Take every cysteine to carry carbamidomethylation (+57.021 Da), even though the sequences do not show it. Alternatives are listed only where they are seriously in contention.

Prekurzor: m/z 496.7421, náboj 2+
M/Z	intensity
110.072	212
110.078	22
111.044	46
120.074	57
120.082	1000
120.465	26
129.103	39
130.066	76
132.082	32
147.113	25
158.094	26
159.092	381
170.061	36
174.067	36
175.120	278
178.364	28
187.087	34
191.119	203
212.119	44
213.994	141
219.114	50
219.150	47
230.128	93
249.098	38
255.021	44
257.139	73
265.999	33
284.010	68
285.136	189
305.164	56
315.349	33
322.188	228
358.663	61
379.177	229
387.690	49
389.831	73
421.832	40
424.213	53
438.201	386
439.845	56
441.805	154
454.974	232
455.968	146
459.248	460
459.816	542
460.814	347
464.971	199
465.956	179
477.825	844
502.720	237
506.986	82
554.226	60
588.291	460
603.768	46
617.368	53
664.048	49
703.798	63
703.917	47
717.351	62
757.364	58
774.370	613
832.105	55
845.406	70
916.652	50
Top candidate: FAWEHFR
Assignment confidence: very strong
PTMs: none; Precursor error: +3.2 ppm; Matched intensity: 47%; Protein match: Opioid growth factor receptor (OGFR, Q9NZT2); Measured neutral mass: 991.470 Da; Stretches of unproven order: none
Labelled peaks:
120.082 → immonium F
774.370 → y5
588.291 → y4
459.248 → y3
159.092 → immonium W
175.120 → y1
379.177 → y5-NH3 2+
322.188 → y2
110.072 → immonium H
191.119 → a2
285.136 → HF internal
257.139 → HF-CO internal
845.406 → y6
305.164 → y2-NH3
219.114 → b2
387.690 → y5 2+
158.094 → y1-NH3

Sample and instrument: Derived from Homo sapiens. MS2 fragmentation method: HCD.